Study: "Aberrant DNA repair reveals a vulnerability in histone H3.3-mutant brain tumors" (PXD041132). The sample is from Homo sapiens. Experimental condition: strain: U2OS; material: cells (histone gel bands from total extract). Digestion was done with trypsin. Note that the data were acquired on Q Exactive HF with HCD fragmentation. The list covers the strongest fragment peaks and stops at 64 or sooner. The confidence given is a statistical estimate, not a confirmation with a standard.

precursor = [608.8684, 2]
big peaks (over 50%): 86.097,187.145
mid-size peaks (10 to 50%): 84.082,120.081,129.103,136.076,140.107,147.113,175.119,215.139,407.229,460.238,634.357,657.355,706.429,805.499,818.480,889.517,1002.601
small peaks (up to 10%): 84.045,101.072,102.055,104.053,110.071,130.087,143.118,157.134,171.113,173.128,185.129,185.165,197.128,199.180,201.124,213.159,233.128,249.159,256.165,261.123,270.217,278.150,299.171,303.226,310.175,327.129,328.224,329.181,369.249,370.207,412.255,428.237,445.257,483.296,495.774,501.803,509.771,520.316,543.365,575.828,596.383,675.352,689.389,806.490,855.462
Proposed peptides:
#1 TLLAK[Propionyl]NLPYK: 90%
PTMs: propionylation on K5
Calculated monoisotopic mass: 1215.7227 Da
Share of listed intensity explained: 71%
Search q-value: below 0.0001
From protein: Nucleolin (NCL, P19338)
Taxon: Homo sapiens
Observed mass: 1215.722 Da
Order not fixed by the main ion series: T1-L2
Peak labels: 84.082 (imm. K-NH3), 86.097 (imm. L/I), 129.103 (y1-H2O), 130.087 (y1-NH3), 136.076 (imm. Y), 147.113 (y1), 157.134 (int LA-CO), 185.129 (int LA), 187.145 (a2), 197.128 (b2-H2O), 215.139 (b2), 233.128 (int PY-CO), 256.165 (int AK[Propionyl]), 261.123 (int PY), 299.171 (int K[Propionyl]N), 310.175 (y2), 328.224 (b3), 369.249 (int LAK[Propionyl]), 370.207 (int AK[Propionyl]N), 407.229 (y3), 412.255 (int K[Propionyl]NL), 445.257 (y7²⁺), 483.296 (int LAK[Propionyl]N), 501.803 (y8²⁺), 520.316 (y4), 634.357 (y5), 818.480 (y6), 889.517 (y7), 1002.601 (y8)